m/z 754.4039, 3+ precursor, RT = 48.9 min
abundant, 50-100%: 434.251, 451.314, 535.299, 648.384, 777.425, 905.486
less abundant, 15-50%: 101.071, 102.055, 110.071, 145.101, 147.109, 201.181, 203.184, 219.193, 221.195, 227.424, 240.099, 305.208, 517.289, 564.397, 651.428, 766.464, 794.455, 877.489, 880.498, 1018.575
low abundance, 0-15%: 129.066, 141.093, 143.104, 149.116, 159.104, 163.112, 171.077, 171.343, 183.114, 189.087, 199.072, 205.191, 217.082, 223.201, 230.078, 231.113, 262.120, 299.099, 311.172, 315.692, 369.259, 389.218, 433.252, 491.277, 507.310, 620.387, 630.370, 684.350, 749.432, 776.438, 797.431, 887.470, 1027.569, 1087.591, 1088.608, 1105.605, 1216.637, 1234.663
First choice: (+304.21)-ETLEQLSEFNDSLK(+304.21), probability 0.99
Modified residues: an iTRAQ 8-plex tag on the N-terminus and an iTRAQ 8-plex tag on K14
Chemical formula: C85[13C]14H161N23[15N]2O34
Precursor mass error: -6.6 ppm
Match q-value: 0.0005
Residues the ladder does not order: none
Peak labels: 101.071: imm Q, 102.055: imm E, 189.087: int(SE-CO), 199.072: int(SE-H2O), 217.082: int(SE), 230.078: int(ND), 262.120: int(FN), 434.251: b1, 451.314: y1, 507.310: a2, 517.289: b2-H2O, 535.299: b2, 564.397: y2, 620.387: a3, 630.370: b3-H2O, 648.384: b3, 651.428: y3, 749.432: y4-NH3, 766.464: y4, 777.425: b4, 877.489: a5, 880.498: y5, 887.470: b5-H2O, 905.486: b5, 1018.575: b6, 1027.569: y6, 1087.591: b7-H2O, 1105.605: b7, 1216.637: b8-H2O, 1234.663: b8

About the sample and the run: The sample under study is from Capra hircus. Experimental condition: strain: Anhui white goat; material: ovary; itraq mix: prepubertal and pubertal ovaries. Proteolysis: trypsin. The experiment used Q Exactive HF as its mass spectrometer.